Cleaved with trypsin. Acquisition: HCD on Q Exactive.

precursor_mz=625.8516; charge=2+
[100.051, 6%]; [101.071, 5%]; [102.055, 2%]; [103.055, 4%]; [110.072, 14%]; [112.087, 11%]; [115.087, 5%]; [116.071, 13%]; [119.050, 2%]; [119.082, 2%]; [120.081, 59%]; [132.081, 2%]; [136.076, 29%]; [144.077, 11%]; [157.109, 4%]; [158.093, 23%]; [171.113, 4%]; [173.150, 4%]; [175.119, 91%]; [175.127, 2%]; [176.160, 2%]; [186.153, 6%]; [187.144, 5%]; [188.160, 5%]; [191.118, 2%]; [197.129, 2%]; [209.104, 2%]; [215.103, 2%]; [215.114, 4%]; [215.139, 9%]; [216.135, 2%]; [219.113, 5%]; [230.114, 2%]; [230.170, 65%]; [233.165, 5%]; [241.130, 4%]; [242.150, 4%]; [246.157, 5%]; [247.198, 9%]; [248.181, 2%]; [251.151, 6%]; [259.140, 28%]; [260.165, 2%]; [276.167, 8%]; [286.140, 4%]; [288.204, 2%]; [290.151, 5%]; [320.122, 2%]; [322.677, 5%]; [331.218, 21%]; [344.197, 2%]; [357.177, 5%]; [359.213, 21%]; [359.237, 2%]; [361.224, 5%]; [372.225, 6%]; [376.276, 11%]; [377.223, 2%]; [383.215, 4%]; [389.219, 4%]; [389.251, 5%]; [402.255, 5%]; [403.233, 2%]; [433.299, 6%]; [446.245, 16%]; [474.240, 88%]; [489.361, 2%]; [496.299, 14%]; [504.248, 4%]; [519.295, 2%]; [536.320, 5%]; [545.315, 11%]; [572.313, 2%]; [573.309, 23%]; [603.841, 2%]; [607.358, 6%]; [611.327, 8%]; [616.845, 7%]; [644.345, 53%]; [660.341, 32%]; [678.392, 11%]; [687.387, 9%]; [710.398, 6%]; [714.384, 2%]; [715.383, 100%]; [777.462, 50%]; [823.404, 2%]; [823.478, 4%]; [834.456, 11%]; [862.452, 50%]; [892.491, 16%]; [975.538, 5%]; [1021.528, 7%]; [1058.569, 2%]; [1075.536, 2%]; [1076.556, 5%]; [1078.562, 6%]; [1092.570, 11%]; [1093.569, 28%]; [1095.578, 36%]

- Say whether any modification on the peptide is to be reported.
  Yes, a TMT 6/10/11-plex tag on the N-terminus.

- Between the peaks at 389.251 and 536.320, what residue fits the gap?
  Spacing 147.069 -> phenylalanine (F), residue mass 147.068.

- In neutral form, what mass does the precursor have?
  Mass (neutral) 1249.689 Da, computed as (m/z − 1.00728) × 2.

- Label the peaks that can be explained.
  {"y1": 175.119, "y2": 276.167, "y3": 389.251, "y4": 536.320, "y5": 607.358, "y6": 678.392, "y7": 777.462, "y8": 892.491, "b1": 359.213, "b2": 474.240, "b3": 573.309, "b4": 644.345, "b5": 715.383, "b6": 862.452, "b7": 975.538, "y1-H2O": 157.109, "y1-NH3": 158.093, "y2-NH3": 259.140, "y3-NH3": 372.225, "y4-NH3": 519.295, "b8-H2O": 1058.569, "a1": 331.218, "a2": 446.245, "a3": 545.315, "a5": 687.387, "a6": 834.456, "parent-H2O^2": 616.845, "internal-VA": 171.113, "internal-IT-CO": 187.144, "internal-AF-CO": 191.118, "internal-IT-H2O": 197.129, "internal-DV": 215.103, "internal-IT": 215.139, "internal-AF": 219.113, "internal-VAA": 242.150, "internal-DVA": 286.140, "internal-AAF": 290.151, "internal-DVAA": 357.177, "internal-VAAF": 389.219, "internal-AAFI": 403.233, "Imm-E": 102.055, "Imm-R-NH3": 112.087, "Imm-F": 120.081, "cleaved tag": 230.170}

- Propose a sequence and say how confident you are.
  [TMT6plex]-EDVAAFITR [almost certain, 99%]

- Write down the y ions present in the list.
  y1, y2, y3, y4, y5, y6, y7 and y8.

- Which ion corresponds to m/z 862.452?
  The peak at m/z 862.452 is b6: the first 6 residues (EDVAAF), charge 1+.

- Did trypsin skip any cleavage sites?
  None were missed.

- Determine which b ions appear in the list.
  b1, b2, b3, b4, b5, b6 and b7.